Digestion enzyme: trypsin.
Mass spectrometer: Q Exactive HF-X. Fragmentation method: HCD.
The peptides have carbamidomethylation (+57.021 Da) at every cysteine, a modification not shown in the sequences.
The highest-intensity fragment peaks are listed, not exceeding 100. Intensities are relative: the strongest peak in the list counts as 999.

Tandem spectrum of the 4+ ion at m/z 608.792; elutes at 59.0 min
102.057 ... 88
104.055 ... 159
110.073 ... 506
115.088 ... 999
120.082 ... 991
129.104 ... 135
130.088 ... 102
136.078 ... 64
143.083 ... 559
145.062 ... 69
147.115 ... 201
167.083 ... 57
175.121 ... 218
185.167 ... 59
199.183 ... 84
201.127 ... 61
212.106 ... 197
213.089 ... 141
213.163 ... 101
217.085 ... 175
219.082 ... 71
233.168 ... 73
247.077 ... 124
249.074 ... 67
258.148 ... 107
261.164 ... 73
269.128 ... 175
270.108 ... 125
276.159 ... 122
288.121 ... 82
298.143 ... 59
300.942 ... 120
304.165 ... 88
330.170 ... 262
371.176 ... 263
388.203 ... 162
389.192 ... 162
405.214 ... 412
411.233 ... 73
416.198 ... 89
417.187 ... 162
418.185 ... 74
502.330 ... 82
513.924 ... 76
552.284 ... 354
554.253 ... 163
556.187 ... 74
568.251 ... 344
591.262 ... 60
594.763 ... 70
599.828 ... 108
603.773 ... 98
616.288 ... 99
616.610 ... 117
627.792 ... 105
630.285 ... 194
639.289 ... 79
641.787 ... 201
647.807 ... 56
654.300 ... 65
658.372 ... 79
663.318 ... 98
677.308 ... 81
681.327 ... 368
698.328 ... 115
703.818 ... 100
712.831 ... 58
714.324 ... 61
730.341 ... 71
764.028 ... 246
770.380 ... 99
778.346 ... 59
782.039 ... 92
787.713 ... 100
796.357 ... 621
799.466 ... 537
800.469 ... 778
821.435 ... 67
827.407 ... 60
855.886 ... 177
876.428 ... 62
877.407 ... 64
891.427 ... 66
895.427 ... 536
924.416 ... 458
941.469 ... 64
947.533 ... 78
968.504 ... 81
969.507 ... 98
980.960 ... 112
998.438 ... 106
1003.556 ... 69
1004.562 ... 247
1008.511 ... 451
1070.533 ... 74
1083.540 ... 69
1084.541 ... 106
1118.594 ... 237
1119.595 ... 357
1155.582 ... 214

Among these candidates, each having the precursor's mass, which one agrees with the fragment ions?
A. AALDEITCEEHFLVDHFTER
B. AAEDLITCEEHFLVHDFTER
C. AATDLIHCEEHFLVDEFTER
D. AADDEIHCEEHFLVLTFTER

Select C (AATDLIHCEEHFLVDEFTER). The b and y ion matches total 7 for A, 7 for B, 19 for C and 7 for D.

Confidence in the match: secure
Fragment ions:
| m/z | ion |
|---|---|
| 115.088 | a2 |
| 120.082 | imm. F |
| 796.357 | y6 |
| 143.083 | b2 |
| 895.427 | y7 |
| 110.073 | imm. H |
| 924.416 | y14^2+ |
| 1008.511 | y8 |
| 405.214 | y3 |
| 681.327 | y5 |
| 552.284 | y4 |
| 330.170 | internal-TDL |
| 764.028 | y18^3+ |
| 175.121 | y1 |
| 1155.582 | y9 |
| 630.285 | b11-H2O^2+ |
| 855.886 | y13^2+ |
| 217.085 | internal-TD |
| 616.610 | y14^3+ |
| 980.960 | y15^2+ |
| 213.163 | internal-LV |
| 787.713 | y19^3+ |
| 703.818 | b12-H2O^2+ |
| 663.318 | y5-H2O |
| 304.165 | y2 |
| 102.057 | imm. E |
| 288.121 | internal-ATD |
| 639.289 | b11^2+ |
| 556.187 | internal-HCEE |
| 233.168 | internal-FL-CO |
| 261.164 | internal-FL |
| 730.341 | y17^3+ |
| 877.407 | y7-H2O |
| 185.167 | internal-LV-CO |
| 778.346 | y6-H2O |
| 712.831 | b12^2+ |